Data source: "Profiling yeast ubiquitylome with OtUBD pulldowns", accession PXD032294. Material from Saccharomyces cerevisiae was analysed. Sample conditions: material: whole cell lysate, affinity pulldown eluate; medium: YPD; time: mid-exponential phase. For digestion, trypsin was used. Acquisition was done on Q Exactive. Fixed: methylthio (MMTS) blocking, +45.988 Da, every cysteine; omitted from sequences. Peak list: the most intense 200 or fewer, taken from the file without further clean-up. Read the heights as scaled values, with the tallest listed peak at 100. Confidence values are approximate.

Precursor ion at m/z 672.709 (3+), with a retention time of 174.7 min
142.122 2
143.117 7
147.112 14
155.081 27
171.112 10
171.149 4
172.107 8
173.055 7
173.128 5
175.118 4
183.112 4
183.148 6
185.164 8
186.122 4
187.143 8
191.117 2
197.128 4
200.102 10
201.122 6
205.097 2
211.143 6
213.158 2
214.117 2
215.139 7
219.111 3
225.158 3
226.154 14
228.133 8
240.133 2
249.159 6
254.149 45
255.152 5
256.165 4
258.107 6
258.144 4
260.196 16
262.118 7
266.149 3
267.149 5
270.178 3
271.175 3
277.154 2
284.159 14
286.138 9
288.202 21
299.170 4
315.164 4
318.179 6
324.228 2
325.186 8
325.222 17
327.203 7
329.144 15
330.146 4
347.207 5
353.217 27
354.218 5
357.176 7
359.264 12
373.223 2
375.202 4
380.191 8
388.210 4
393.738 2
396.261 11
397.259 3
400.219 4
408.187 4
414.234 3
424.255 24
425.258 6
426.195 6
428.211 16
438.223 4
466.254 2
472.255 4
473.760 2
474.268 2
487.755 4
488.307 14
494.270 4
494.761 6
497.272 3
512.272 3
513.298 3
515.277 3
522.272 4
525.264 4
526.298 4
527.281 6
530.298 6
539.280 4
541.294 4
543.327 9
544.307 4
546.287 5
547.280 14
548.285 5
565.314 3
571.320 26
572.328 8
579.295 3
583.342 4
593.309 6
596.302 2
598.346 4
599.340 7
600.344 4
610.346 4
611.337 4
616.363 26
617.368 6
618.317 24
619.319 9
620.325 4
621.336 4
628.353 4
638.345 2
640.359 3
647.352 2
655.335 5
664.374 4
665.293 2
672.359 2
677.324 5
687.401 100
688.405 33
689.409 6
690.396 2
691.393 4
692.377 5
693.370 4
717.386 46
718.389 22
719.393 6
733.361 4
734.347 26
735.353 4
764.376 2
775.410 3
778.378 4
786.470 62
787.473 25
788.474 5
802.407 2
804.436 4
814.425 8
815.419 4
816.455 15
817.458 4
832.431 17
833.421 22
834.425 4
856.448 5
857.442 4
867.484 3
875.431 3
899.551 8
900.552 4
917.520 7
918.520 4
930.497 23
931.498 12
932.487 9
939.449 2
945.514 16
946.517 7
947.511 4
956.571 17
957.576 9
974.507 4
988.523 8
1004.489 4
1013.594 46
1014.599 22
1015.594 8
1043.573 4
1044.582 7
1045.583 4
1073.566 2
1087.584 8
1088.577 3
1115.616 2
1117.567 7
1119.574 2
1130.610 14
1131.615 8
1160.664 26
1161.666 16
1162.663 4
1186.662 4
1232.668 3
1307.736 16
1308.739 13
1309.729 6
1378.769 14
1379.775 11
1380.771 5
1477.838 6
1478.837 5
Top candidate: GDIPGVVAFFGGLVAQEVLK (0.99)
Bonds covered: 16 of 19
Organism: Saccharomyces cerevisiae
Peak annotations: 687.401 y(6), 786.470 y(7), 1013.594 y(10), 254.149 int. PGV, 688.405 y(6) isotope, 353.217 int. PGVV, 1160.664 y(11), 616.363 y(5), 571.320 int. PGVVAF, 787.473 y(7) isotope, 424.255 int. PGVVA, 1014.599 y(10) isotope, 956.571 y(9), 1307.736 y(12), 1161.666 y(11) isotope, 260.196 y(2), 428.211 int. VAQE, 329.144 int. AQE, 147.112 y(1), 488.307 y(4), 1378.769 y(13), 1308.739 y(12) isotope, 359.264 y(3), 1379.775 y(13) isotope, 286.138 b(3), 957.576 y(9) isotope, 899.551 y(8), 572.328 int. PGVVAF isotope, 1015.594 y(10) 2nd isotope, 228.133 int. GGL, 599.340 y(5)-NH3, 327.203 int. GVVA, 262.118 int. FGG, 1117.567 b(12), 173.055 b(2), 357.176 int. QEV, 689.409 y(6) 2nd isotope, 1477.838 y(14), 617.368 y(5) isotope, 318.179 int. VAF, 425.258 int. PGVVA isotope, 788.474 y(7) 2nd isotope, 856.448 b(9), 1478.837 y(14) isotope, 255.152 int. PGV isotope, 1380.771 y(13) 2nd isotope, 354.218 int. PGVV isotope, 258.144 a(3), 1162.663 y(11) 2nd isotope, 539.280 b(6), 375.202 int. FGGL, 900.552 y(8) isotope, 256.165 int. GVV, 299.170 int. VAQ, 600.344 y(5)-NH3 isotope, 330.146 int. AQE isotope, 270.178 int. VVA, 393.738 y(7) 2+, 638.345 b(7)